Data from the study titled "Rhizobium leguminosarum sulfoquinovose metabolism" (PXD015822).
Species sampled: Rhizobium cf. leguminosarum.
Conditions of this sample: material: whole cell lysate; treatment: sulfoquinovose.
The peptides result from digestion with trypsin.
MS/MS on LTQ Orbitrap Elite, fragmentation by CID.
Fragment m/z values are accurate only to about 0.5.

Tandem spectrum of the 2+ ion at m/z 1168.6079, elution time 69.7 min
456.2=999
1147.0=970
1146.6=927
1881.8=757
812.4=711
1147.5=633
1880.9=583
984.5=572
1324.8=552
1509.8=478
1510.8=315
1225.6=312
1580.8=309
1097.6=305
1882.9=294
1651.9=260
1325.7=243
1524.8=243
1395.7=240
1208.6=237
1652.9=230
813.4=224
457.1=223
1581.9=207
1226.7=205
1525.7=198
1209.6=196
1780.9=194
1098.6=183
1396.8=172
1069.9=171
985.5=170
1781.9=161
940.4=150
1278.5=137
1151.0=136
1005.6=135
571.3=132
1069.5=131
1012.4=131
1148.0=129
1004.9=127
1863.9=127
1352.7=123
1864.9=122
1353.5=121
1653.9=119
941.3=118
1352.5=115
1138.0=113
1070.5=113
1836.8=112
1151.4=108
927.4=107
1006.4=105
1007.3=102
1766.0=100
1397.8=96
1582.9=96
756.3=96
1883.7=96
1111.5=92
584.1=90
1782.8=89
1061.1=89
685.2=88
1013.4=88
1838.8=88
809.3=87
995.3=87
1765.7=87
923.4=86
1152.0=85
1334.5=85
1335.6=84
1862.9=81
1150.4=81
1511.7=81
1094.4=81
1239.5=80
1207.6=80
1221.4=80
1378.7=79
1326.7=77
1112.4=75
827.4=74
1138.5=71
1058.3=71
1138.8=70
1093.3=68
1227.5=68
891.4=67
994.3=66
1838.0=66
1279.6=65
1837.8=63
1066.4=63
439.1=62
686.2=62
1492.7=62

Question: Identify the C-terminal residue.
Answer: Arginine, R.

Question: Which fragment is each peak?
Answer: 456.2 -> y4, 571.3 -> y5, 812.4 -> y7, 927.4 -> y8, 984.5 -> y9, 1097.6 -> y10, 1225.6 -> y11, 1324.8 -> y12, 1395.7 -> y13, 1509.8 -> y14, 1580.8 -> y15, 1651.9 -> y16, 1780.9 -> y17, 891.4 -> y17^2, 1069.5 -> y20^2, 685.2 -> b6, 756.3 -> b7, 827.4 -> b8, 1012.4 -> b10, 1111.5 -> b11, 1239.5 -> b12, 1352.7 -> b13, 1524.8 -> b15, 1765.7 -> b17, 1880.9 -> b18, 1207.6 -> y11-18, 1378.7 -> y13-17, 1492.7 -> y14-17, 439.1 -> b4-18, 809.3 -> b8-18, 923.4 -> b9-18, 994.3 -> b10-18, 995.3 -> b10-17, 1094.4 -> b11-17, 1334.5 -> b13-18, 1862.9 -> b18-18, 1863.9 -> b18-17, 813.4 -> y7 13C, 985.5 -> y9 13C, 1013.4 -> b10 13C, 1098.6 -> y10 13C, 1112.4 -> b11 13C, 1226.7 -> y11 13C, 1325.7 -> y12 13C, 1396.8 -> y13 13C, 1510.8 -> y14 13C, 1525.7 -> b15 13C, 1581.9 -> y15 13C, 1652.9 -> y16 13C, 1781.9 -> y17 13C, 1864.9 -> b18-17 13C, 1881.8 -> b18 13C

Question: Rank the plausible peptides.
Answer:
  TPEEVEAANAVQLGDLKDPIAR (0.99)

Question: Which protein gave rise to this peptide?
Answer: Ubiquinol-cytochrome c reductase iron-sulfur subunit (petA, A0A179BSD2, Rhizobium leguminosarum), residues 83 to 104.

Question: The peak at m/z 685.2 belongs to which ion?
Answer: The m/z 685.2 peak is b6, meaning the first 6 residues (TPEEVE), charge 1+.

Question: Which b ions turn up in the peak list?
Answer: b6, b7, b8, b10, b11, b12, b13, b15, b17 and b18.